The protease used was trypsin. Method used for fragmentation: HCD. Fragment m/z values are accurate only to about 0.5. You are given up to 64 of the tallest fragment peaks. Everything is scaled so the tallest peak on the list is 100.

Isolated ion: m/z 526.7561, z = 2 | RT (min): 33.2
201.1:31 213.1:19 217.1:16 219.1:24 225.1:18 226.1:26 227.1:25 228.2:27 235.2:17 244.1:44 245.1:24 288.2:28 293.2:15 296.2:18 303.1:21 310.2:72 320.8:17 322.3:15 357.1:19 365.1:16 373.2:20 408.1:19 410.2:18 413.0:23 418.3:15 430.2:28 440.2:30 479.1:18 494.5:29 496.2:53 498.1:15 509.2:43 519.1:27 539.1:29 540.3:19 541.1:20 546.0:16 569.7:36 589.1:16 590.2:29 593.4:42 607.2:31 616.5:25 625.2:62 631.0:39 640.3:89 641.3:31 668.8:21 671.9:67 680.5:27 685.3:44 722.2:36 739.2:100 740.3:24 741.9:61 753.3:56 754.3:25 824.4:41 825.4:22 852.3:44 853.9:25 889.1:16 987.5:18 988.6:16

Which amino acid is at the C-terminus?
K (lysine).

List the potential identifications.
EALNEWYK
Assignment confidence: 99%
Also possible: -

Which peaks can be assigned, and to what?
b2 (201.1), b3-H2O (296.2), y2 (310.2), b4-H2O (410.2), y3 (496.2), b5-H2O (539.1), y4 (625.2), y5 (739.2), y5 13C (740.3), y6 (852.3)

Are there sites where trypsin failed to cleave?
None.

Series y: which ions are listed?
y2, y3, y4, y5 and y6.

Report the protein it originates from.
Fructose-1,6-bisphosphatase class 3 (fbp, Q45597), residues 103 to 110.

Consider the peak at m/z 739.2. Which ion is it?
The m/z 739.2 peak is y5, meaning the last 5 residues (NEWYK), charge 1+.